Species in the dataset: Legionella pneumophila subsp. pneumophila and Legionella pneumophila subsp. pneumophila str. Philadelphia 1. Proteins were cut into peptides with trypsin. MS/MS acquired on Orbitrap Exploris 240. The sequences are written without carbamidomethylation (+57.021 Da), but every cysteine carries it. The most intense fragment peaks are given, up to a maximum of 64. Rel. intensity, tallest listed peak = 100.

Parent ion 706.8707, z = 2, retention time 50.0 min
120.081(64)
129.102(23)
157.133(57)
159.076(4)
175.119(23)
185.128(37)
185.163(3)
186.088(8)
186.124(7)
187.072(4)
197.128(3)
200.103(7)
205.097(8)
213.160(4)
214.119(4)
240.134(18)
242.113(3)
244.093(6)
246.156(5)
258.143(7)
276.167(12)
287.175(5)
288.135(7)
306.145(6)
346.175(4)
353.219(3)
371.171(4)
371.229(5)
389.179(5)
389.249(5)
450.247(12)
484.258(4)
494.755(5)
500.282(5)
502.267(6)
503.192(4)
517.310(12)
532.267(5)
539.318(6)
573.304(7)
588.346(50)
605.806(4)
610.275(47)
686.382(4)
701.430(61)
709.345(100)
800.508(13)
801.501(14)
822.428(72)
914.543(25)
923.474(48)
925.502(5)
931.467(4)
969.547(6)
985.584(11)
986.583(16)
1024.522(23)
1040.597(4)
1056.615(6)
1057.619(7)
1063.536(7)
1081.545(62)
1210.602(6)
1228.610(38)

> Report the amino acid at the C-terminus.
It is arginine (R).

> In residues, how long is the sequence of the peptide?
Its length is 13 residues.

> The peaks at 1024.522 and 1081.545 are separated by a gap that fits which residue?
The two peaks differ by 57.023; this matches glycine (G), residue mass 57.021.

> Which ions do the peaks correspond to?
120.08 = immonium F, 157.13 = a(2), 159.08 = internal GT, 175.12 = y(1), 185.13 = b(2), 185.16 = internal LV-CO, 205.10 = internal FG, 213.16 = internal LV, 246.16 = y(2), 288.14 = internal FGT-H2O, 306.15 = internal FGT, 450.25 = y(4), 532.27 = y(10)-H2O^2, 573.30 = b(6)-H2O, 605.81 = y(11)-H2O^2, 610.28 = y(5), 686.38 = b(7)-H2O, 709.35 = y(6), 822.43 = y(7), 923.47 = y(8), 1024.52 = y(9), 1063.54 = y(10)-H2O, 1081.55 = y(10), 1210.60 = y(11)-H2O, 1228.61 = y(11)

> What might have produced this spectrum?
- ALFGTTLVCGFAR - 0.99